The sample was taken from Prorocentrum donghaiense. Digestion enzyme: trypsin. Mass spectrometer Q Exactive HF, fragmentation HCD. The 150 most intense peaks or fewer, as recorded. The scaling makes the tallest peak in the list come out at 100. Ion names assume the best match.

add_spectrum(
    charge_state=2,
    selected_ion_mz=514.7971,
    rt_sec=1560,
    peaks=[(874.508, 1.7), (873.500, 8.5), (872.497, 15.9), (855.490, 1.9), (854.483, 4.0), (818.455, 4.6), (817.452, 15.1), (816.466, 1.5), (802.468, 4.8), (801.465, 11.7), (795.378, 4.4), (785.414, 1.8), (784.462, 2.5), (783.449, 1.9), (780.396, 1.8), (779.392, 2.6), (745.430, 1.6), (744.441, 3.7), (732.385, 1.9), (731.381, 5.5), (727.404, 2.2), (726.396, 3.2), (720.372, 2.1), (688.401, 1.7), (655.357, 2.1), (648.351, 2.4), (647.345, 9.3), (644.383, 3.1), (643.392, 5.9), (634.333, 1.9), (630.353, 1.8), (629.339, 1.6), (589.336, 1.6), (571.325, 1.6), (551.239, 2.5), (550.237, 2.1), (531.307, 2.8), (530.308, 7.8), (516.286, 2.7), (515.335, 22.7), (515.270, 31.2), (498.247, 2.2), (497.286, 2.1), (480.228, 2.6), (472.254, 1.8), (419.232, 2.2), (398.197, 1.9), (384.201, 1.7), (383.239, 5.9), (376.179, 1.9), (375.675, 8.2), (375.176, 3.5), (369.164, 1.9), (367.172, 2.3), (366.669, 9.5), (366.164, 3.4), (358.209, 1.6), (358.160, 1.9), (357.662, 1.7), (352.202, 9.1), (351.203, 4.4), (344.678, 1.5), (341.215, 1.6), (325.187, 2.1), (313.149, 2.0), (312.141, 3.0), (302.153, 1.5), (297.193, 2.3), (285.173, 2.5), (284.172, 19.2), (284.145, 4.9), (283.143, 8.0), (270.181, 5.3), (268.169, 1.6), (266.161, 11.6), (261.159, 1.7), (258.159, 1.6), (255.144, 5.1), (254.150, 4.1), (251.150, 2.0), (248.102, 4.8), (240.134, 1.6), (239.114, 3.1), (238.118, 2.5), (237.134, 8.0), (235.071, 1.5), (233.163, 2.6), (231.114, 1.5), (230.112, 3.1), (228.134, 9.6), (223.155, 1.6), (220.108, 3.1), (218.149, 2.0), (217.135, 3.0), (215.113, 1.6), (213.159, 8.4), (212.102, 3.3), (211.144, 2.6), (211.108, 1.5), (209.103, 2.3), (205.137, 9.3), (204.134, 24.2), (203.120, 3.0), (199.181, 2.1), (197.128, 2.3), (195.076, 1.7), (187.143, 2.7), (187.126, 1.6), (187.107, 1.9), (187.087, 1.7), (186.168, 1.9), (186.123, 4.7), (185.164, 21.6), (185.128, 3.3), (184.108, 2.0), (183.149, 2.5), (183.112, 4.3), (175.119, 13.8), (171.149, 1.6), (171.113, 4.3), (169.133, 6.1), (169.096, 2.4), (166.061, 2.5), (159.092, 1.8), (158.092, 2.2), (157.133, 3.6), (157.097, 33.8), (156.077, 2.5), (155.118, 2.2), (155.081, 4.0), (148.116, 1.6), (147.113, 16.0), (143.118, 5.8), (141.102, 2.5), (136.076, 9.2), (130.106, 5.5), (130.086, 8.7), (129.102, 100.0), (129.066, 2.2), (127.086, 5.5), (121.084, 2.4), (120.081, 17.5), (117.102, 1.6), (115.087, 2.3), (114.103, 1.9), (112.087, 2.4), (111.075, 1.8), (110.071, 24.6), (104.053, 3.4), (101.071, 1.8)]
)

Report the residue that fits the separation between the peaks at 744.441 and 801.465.
That is a gap of 57.024, so it matches glycine (G) (residue mass 57.021).

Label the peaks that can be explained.
147.113  y1
284.172  y2
383.239  y3
530.308  y4
643.392  y5
744.441  y6
801.465  y7
872.497  y8
157.097  b2
228.134  b3
745.430  b8
130.086  y1-NH3
266.161  y2-H2O
783.449  y7-H2O
854.483  y8-H2O
129.102  a2
101.071  int(AG-CO)
129.066  int(AG)
143.118  int(VA-CO)
171.113  int(VA)
212.102  int(AGT-H2O)
230.112  int(AGT)
233.163  int(LF-CO)
237.134  int(VH)
261.159  int(LF)
384.201  int(FVH)
497.286  int(LFVH)
110.071  H immonium
120.081  F immonium
111.075  H immonium 13C
121.084  F immonium 13C
130.106  a2 13C
148.116  y1 13C
285.173  y2 13C
531.307  y4 13C
802.468  y7 13C
855.490  y8-H2O 13C
873.500  y8 13C
874.508  y8 13C2

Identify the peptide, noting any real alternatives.
GVAGTLFVHK [secure, 99%]